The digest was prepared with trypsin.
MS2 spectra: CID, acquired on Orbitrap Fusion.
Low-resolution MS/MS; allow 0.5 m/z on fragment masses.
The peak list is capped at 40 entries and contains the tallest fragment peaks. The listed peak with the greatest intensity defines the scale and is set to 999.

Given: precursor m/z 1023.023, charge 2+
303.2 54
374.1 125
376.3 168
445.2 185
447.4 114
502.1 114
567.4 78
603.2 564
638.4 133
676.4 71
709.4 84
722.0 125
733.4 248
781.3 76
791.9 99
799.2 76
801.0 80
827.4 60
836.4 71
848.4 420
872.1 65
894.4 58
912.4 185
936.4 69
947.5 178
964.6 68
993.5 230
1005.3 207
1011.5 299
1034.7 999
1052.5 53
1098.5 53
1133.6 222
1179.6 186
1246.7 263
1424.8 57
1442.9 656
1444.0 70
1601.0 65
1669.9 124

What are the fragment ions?
y1 +K(+229.16): 376.3
y2 +A: 447.4
y4 +ND: 676.4
y5 +G: 733.4
y6 +D: 848.4
y7 +V: 947.5
y8 +S: 1034.7
y9 +V: 1133.6
y9^2: 567.4
y10 +L: 1246.7
y12 +PV: 1442.9
y12^2: 722.0
y14 +GT: 1601.0
y14^2: 801.0
y15^2 +A: 836.4
y16^2 +A: 872.1
y17^2 +E: 936.4
b2 +(+42.01)-ME: 303.2
b3 +A: 374.1
b4 +A: 445.2
b5 +G: 502.1
b6 +T: 603.2
b9 +PVL: 912.4
b10 +V: 1011.5
b11 +S: 1098.5
b17: 1669.9
y12-18: 1424.8
y14-18^2: 791.9
b8-18: 781.3
b9-18: 894.4
b10-18: 993.5
b12-18: 1179.6
y12 13C: 1444.0

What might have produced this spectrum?
(+42.01)-MEAAGTPVLVSVDGNDAK(+229.16)
Estimated confidence: confident, 99%

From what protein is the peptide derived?
Uncharacterized protein (PAPYR_7754, A0ABQ8UJF6), residues 1 to 18 (shared; other genes: 1).

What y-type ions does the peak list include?
y1, y2, y4, y5, y6, y7, y8, y9, y10, y12, y14, y15, y16 and y17.